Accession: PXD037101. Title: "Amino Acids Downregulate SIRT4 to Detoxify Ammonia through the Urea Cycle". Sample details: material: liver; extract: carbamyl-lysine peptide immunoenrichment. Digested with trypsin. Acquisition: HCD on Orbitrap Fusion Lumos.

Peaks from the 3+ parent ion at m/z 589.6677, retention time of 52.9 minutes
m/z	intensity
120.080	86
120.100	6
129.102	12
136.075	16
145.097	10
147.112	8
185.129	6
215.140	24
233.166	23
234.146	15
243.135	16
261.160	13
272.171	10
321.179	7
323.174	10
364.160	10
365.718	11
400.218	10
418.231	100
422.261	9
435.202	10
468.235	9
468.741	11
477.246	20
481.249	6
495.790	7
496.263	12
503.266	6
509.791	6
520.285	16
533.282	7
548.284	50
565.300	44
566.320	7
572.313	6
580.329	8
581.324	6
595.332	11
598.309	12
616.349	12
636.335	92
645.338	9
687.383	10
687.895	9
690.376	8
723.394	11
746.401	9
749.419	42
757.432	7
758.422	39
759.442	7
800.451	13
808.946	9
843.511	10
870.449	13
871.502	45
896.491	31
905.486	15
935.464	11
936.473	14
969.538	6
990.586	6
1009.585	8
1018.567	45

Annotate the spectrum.
ion	m/z
Imm-F	120.080
y1-H2O+	129.102
y1+	147.112
IA internal	185.129
LF-CO internal	233.166
y2+	234.146
LF internal	261.160
y3+	321.179
b6++	323.174
PEH internal	364.160
y4-H2O+	400.218
y4+	418.231
b4+	435.202
PEHI internal	477.246
b9++	509.791
b5+	548.284
y5+	565.300
y6+	636.335
b6+	645.338
PEHIPL internal	687.383
y7+	749.419
b7+	758.422
a8+	843.511
b8+	871.502
y8+	896.491
a9+	990.586
y9+	1009.585
b9+	1018.567

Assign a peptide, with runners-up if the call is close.
APEHIPLLFIAFPSSK
Confidence: very high
Alternatives: none found

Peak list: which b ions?
b4, b5, b6, b7, b8 and b9.